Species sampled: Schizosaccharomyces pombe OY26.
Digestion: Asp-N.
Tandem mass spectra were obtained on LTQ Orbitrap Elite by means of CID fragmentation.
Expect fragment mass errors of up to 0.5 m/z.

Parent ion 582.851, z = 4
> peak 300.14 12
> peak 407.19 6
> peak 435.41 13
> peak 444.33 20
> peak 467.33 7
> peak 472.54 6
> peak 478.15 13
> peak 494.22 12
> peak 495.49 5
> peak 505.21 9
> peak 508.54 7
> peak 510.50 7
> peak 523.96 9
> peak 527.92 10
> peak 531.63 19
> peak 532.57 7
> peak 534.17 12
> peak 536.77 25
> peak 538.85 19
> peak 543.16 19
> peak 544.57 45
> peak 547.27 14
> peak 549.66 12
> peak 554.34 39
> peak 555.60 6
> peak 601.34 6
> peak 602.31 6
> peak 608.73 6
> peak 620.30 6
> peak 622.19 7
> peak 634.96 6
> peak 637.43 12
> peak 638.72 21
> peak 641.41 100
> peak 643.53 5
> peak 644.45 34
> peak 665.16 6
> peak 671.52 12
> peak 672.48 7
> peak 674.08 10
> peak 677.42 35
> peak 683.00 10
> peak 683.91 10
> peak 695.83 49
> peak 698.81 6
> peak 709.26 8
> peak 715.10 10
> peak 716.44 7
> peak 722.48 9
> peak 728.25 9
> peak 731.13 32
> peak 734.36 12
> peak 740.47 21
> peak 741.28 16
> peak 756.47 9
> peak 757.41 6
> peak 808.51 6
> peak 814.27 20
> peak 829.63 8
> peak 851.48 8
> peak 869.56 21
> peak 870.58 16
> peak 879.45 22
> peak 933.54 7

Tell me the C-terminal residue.
K, that is, lysine.

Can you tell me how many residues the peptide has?
It contains 20 residues.

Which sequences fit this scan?
1. DALVKYMRKQLLPTVKPISK (99%)

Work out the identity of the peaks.
300.14 b3; 435.41 y8 2+; 444.33 y4; 547.27 y14 3+; 644.45 y16 3+; 671.52 y6; 674.08 b11 2+; 677.42 y17 3+; 715.10 y18 3+; 829.63 b14 2+; 851.48 y8-H2O; 869.56 y8; 879.45 b15 2+

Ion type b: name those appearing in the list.
b3, b11, b14 and b15.